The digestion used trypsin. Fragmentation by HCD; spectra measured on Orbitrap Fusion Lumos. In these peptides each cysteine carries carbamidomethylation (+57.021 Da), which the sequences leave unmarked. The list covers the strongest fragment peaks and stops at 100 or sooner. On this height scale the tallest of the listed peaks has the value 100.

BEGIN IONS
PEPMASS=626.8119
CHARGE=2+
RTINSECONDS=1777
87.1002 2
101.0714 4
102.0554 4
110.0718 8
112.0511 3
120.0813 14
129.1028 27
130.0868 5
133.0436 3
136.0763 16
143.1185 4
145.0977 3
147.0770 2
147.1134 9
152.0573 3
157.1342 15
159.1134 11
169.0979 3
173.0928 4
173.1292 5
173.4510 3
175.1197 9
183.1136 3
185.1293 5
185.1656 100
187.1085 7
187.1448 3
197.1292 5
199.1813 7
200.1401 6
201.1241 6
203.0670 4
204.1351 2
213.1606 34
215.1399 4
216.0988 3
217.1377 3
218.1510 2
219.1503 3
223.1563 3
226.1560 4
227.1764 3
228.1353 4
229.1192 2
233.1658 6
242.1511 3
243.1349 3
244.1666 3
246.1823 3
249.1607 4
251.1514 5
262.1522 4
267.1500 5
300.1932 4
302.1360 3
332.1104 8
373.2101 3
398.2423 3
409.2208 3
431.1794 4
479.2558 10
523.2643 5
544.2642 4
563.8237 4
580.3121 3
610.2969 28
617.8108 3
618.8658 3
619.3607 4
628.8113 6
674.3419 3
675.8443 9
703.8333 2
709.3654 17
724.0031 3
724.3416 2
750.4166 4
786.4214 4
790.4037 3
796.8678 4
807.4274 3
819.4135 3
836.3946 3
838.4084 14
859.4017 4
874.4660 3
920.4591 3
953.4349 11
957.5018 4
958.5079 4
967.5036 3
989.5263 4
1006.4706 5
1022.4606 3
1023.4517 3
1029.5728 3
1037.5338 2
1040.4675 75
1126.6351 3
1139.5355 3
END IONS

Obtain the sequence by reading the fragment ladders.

Taking the precursor at m/z 626.8119 with its charge of 2+, we get a neutral mass of 1251.609 Da.

y series read C-terminus first; origin at water plus a proton (19.018):
y1 175.1197: +156.1019 = R
y2 262.1522: +87.0325 = S
y3 409.2208: +147.0686 = F
y4 523.2643: +114.0435 = N
y5 610.2969: +87.0326 = S
y6 709.3654: +99.0685 = V
y7 838.4084: +129.0430 = E
y8 953.4349: +115.0265 = D
y9 1040.4675: +87.0326 = S
y10 1139.5355: +99.0680 = V
Interval from the last y ion to the full peptide (MH+): 113.08 = L/I

b series from the N-terminal end, starting value H+ (1.007):
b2 213.1606: +212.1533 = tentatively L/I + V, order unknown
b3 300.1932: +87.0326 = S
b5 544.2642: +244.0710 = tentatively D + E, or M(+15.99) + P, order unknown

Answer: the peptide is LVSDEVSNFSR, with calculated mass 1251.610 Da. The masses do not tell L from I, so that choice is not read from the ladders.

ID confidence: secure
Fragment annotation: 102.0554: imm. E, 120.0813: imm. F, 159.1134: internal VS-CO, 169.0979: internal VS-H2O, 175.1197: y1, 185.1656: a2, 187.1085: internal VS, 201.1241: internal EV-CO, 203.0670: internal SD, 213.1606: b2, 229.1192: internal EV, 262.1522: y2, 300.1932: b3, 302.1360: internal VSD, 332.1104: internal SDE, 409.2208: y3, 431.1794: internal VSDE, 523.2643: y4, 544.2642: b5, 610.2969: y5, 617.8108: parent-H2O++, 709.3654: y6, 838.4084: y7, 953.4349: y8, 1022.4606: y9-H2O, 1040.4675: y9, 1139.5355: y10